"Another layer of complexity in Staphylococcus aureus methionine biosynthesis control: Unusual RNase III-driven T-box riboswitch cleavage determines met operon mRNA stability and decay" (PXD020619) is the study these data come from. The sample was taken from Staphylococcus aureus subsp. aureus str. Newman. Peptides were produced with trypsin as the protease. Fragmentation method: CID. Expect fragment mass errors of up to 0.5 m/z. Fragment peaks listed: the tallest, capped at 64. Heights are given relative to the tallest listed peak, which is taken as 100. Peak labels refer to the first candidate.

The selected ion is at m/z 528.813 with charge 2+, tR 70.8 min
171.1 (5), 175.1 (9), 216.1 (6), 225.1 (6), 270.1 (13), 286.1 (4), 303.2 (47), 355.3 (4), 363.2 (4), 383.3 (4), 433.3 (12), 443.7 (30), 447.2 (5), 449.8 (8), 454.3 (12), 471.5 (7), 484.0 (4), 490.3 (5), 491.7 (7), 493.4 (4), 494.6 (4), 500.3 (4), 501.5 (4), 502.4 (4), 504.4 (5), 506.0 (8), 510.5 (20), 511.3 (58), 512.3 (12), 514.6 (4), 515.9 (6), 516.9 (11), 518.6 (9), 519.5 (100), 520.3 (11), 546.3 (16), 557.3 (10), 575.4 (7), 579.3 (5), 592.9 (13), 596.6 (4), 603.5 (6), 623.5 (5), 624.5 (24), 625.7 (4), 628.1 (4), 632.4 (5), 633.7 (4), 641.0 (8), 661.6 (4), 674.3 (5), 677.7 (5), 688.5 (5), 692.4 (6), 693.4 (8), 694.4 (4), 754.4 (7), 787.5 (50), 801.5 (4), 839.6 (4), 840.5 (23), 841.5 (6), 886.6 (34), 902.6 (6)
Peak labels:
383.3 → y3
454.3 → y4
511.3 → y5
624.5 → y6
787.5 → y7
886.6 → y8
443.7 → y8²⁺
500.3 → y9²⁺
171.1 → b2
270.1 → b3
433.3 → b4
546.3 → b5
603.5 → b6
902.6 → b9
493.4 → y5-H2O
575.4 → a6
519.5 → prec-H2O²⁺
512.3 → y5 isotope
Likeliest peptide: GIVYIGAEVK(+8)
How sure: 99%
Formula: C43[13C]6H81N9[15N]2O14
Intensity explained: 54%
Bond coverage: 8 of 9
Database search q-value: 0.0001
Organism: Staphylococcus aureus
Measured neutral mass: 1055.611 Da
Residues whose order the peaks leave open: E8-V9